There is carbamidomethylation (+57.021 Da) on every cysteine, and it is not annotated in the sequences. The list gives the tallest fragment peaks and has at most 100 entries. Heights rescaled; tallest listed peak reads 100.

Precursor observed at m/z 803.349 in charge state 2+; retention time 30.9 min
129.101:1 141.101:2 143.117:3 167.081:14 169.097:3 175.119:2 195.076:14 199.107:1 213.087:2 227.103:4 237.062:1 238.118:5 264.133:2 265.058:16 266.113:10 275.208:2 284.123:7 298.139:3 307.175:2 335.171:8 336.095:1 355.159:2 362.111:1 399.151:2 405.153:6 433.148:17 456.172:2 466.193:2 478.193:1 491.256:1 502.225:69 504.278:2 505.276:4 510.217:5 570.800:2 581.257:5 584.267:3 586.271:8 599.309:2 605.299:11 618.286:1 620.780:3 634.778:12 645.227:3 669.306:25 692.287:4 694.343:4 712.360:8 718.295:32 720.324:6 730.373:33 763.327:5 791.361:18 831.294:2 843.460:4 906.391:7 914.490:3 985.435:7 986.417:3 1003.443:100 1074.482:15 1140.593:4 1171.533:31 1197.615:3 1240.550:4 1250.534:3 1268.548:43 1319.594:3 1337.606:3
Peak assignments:
ion	m/z
internal PA-CO	141.101
a2	143.117
internal PA	169.097
y1	175.119
internal PD	213.087
internal PS(+79.97)-CO	237.062
internal PS(+79.97)	265.058
internal APD	284.123
internal S(+79.97)PA	336.095
internal APDA	355.159
internal PS(+79.97)P	362.111
internal PDAD	399.151
internal PS(+79.97)PA	433.148
y4	491.256
y9(2+)	502.225
b6-H3PO4	505.276
y11(2+)	586.271
y5	605.299
y12-H3PO4(2+)	620.780
internal PS(+79.97)PAPD	645.227
y13-H3PO4(2+)	669.306
y13(2+)	718.295
y6	720.324
y7	791.361
y8	906.391
y9-H2O	985.435
y9-NH3	986.417
y9	1003.443
y10	1074.482
y11	1171.533
y12-H3PO4	1240.550
y13-H3PO4	1337.606
Potential peptides:
  GIPS(+79.97)PAPDADNNTTR (prob. 99%)
Mods: phosphorylation on S4
Theoretical neutral mass: 1604.6832 Da
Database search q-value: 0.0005
From protein: Cyclin-domain-containing protein (SMACR_08651, A0A8S8ZGE8)
Location: 162-176
Residues the ladder does not order: G1-I2, P3-S4, N12-T14

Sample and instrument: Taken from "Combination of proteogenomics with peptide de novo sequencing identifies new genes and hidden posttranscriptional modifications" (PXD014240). Sample organism: Sordaria macrospora. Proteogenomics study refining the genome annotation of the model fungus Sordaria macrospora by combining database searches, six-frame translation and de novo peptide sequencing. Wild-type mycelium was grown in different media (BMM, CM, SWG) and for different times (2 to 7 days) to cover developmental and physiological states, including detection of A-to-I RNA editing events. Conditions of this sample: strain: R19027 (wild type); genotype: wild type; genome: PRJNA391581; material: mycelium; time: 7 days; medium: BMM liquid medium; method: trypsin digestion, pH 8. The digesting enzyme was trypsin.